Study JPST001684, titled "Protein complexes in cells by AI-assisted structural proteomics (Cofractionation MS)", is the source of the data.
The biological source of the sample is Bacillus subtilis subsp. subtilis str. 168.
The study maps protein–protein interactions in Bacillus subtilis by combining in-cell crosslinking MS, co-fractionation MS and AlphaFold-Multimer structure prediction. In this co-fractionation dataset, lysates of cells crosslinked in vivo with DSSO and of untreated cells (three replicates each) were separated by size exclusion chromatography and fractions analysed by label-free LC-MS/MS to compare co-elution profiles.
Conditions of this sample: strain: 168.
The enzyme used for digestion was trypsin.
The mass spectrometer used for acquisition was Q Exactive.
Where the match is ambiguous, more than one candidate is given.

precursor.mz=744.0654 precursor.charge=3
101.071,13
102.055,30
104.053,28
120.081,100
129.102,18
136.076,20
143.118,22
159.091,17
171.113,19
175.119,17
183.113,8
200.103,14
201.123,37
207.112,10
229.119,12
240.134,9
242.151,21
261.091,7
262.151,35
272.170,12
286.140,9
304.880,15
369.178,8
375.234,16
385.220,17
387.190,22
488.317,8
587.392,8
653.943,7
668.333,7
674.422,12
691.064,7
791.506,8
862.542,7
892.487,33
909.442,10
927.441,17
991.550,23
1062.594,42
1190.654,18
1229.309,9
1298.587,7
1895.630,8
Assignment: SQHTTLSTALQAVW[Dioxidation]SVLISR
Estimated probability: 0.90
Modified residues: dioxidation on W14
Chemical formula: C97H160N28O32
Error: -0.4 ppm
Bond coverage: 12 of 19
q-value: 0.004
Neutral mass: 2229.174 Da
Order not shown by the fragments: S1-L6, S7-A9
Marked peaks: 101.071 is imm. Q, 159.091 is imm. W, 175.119 is y(1), 262.151 is y(2), 369.178 is b(7)-H2O++, 375.234 is y(3), 488.317 is y(4), 587.392 is y(5), 668.333 is b(6), 674.422 is y(6), 892.487 is y(7), 909.442 is b(9)-H2O, 927.441 is b(9), 991.550 is y(8), 1062.594 is y(9), 1190.654 is y(10)